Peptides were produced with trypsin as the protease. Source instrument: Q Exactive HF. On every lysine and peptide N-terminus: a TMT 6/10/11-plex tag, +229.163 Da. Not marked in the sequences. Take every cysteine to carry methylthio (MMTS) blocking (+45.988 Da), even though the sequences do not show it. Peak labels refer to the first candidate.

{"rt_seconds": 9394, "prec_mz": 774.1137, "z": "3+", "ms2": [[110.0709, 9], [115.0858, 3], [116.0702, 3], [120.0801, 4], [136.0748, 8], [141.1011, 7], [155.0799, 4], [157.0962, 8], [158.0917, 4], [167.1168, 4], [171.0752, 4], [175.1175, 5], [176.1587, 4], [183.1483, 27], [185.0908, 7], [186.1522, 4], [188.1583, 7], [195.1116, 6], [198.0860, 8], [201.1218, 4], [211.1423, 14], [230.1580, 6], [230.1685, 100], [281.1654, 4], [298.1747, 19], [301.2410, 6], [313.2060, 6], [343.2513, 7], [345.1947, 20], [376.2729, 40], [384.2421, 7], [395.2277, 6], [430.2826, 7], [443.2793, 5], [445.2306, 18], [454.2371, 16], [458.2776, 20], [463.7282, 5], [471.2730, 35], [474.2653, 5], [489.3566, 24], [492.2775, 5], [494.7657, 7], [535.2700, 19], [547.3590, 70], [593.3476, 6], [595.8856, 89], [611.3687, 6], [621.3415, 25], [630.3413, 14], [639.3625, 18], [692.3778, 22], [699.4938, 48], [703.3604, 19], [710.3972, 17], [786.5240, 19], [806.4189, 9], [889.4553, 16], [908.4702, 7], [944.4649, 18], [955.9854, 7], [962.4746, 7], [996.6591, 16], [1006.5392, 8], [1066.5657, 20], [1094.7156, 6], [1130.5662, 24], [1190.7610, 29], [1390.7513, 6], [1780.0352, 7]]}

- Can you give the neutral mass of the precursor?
  Applying (m/z − 1.00728) × 3 yields 2319.319 Da.

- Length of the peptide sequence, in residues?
  Length: 19 residues.

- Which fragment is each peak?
    230.17 whole tag
  298.17 int(PIS)
  376.27 y1+
  384.24 b2-CH4SO+
  395.23 int(PPIS)
  471.27 b3-CH4SO+
  489.36 y2+
  492.28 int(PPPIS)
  535.27 b3+
  547.36 y8++
  595.89 y9++
  639.36 b5-CH4SO+
  699.49 y4+
  703.36 b5+
  710.40 b6-CH4SO+
  786.52 y5+
  944.46 b8-H2O+
  962.47 b8+
  996.66 y7+
  1066.57 b10-CH4SO+
  1130.57 b10+
  1190.76 y9+

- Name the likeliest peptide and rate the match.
  M[Oxidation]ASPAATSPAPPPISPIIK [99%]

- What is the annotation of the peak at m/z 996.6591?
  mz=996.6591; ion=y7+; description=the last 7 residues (PISPIIK), charge 1+